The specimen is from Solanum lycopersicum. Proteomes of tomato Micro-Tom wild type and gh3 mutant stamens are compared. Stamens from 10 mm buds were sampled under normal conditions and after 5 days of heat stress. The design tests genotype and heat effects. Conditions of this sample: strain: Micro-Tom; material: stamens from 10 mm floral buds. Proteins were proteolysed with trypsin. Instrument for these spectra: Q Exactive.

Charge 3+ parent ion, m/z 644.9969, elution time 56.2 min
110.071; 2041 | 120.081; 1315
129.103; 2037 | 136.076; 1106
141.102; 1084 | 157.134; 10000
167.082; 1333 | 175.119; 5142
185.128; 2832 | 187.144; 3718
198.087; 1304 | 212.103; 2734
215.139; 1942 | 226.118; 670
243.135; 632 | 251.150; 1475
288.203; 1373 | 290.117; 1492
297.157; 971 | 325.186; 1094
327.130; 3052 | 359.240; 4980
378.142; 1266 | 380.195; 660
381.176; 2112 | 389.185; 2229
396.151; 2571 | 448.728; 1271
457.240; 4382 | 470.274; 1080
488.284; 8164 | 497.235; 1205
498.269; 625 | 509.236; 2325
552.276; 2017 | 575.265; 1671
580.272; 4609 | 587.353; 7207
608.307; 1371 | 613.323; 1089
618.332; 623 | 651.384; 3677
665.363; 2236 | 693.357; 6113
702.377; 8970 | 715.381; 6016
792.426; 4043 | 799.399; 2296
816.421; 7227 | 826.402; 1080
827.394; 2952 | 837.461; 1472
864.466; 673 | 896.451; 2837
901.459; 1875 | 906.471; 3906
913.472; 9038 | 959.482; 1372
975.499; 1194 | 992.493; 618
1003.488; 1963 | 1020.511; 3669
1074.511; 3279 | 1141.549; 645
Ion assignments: H immonium at 110.071 | a2 at 157.134 | y1 at 175.119 | b2 at 185.128 | internal NP at 212.103 | internal IE-28 at 215.139 | internal IE at 243.135 | internal HL at 251.150 | y2 at 288.203 | internal PND at 327.130 | y3 at 359.240 | internal EEH-18 at 378.142 | internal EHL at 380.195 | internal EEH at 396.151 | y8-17^2+ at 448.728 | y8^2+ at 457.240 | y4-18 at 470.274 | y4 at 488.284 | internal IEEH at 509.236 | a5 at 552.276 | b5 at 580.272 | y5 at 587.353 | a6 at 665.363 | b6 at 693.357 | y6 at 702.377 | b7 at 792.426 | y7-17 at 799.399 | y7 at 816.421 | y8-17 at 896.451 | b8 at 906.471 | y8 at 913.472 | b9-17 at 1003.488 | b9 at 1020.511 | y10 at 1141.549
Possible identities:
1. AIEEHLVNNPNDVEALR: secure, 99%
Mass error: -0.6 ppm | Explained intensity: 71% | Bond coverage: 13 of 16 | Protein: Uncharacterized protein (A0A3Q7HVH2) | Position in protein: 18-34 | Precursor neutral mass: 1931.969 Da | Order not shown by the fragments: A1-I2, E3-H5